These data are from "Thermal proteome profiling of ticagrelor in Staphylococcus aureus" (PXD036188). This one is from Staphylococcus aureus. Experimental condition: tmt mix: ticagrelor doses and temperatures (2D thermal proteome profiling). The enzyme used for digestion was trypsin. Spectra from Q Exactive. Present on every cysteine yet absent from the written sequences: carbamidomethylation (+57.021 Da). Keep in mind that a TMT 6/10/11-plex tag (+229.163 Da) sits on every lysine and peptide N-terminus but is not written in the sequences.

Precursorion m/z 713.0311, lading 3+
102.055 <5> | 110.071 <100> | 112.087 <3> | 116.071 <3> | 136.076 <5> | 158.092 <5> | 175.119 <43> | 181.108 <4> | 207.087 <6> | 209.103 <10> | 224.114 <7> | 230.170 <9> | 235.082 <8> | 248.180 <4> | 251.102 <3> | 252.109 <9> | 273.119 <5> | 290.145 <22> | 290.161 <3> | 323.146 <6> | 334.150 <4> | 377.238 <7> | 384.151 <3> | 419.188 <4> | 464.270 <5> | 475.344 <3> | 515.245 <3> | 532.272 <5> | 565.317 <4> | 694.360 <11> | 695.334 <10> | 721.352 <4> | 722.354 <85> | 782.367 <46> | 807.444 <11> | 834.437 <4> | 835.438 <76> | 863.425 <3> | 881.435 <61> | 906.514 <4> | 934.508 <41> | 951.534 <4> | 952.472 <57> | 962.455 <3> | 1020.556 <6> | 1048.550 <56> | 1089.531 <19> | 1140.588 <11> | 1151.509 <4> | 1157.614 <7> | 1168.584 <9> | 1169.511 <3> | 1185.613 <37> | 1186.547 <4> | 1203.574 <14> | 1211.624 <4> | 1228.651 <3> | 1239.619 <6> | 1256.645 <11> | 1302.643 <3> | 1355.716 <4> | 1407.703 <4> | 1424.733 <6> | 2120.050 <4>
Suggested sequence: FSEELVNHAVSYLEDR
Conf.: 99%
Mods: only the fixed ones
Chemical formula: C92[13C]4H146N23[15N]O31
Monoisotopic mass: 2136.0690 Da
Matched intensity: 92%
Source protein: Type II NADH:quinone oxidoreductase (SAV0941, Q99VE0)
Species: Staphylococcus aureus
Peptide ends: one end was not made by the enzyme
Annotated peaks:
102.055 <5> (imm E) | 110.071 <100> (imm H) | 112.087 <3> (imm R-NH3) | 116.071 <3> (?) | 136.076 <5> (imm Y) | 158.092 <5> (y1-NH3) | 175.119 <43> (y1) | 181.108 <4> (internal HA-CO) | 207.087 <6> (?) | 209.103 <10> (internal HA) | 224.114 <7> (internal NH-CO) | 230.170 <9> (whole tag) | 235.082 <8> (?) | 248.180 <4> (?) | 251.102 <3> (internal SY) | 252.109 <9> (internal NH) | 273.119 <5> (y2-NH3) | 290.145 <22> (y2) | 290.161 <3> (?) | 323.146 <6> (internal NHA) | 334.150 <4> (?) | 377.238 <7> (b1) | 384.151 <3> (?) | 419.188 <4> (y3) | 464.270 <5> (b2) | 475.344 <3> (?) | 515.245 <3> (y4-NH3) | 532.272 <5> (y4) | 565.317 <4> (a3) | 694.360 <11> (a4) | 695.334 <10> (y5) | 721.352 <4> (?) | 722.354 <85> (b4) | 782.367 <46> (y6) | 807.444 <11> (a5) | 834.437 <4> (?) | 835.438 <76> (b5) | 863.425 <3> (y7-H2O) | 881.435 <61> (y7) | 906.514 <4> (a6) | 934.508 <41> (b6) | 951.534 <4> (?) | 952.472 <57> (y8) | 962.455 <3> (?) | 1020.556 <6> (a7) | 1048.550 <56> (b7) | 1089.531 <19> (y9) | 1140.588 <11> (?) | 1151.509 <4> (?) | 1157.614 <7> (a8) | 1168.584 <9> (b8-NH3) | 1169.511 <3> (?) | 1185.613 <37> (b8) | 1186.547 <4> (y10-NH3) | 1203.574 <14> (y10) | 1211.624 <4> (?) | 1228.651 <3> (a9) | 1239.619 <6> (b9-NH3) | 1256.645 <11> (b9) | 1302.643 <3> (y11) | 1355.716 <4> (b10) | 1407.703 <4> (?) | 1424.733 <6> (b11-H2O) | 2120.050 <4> (?)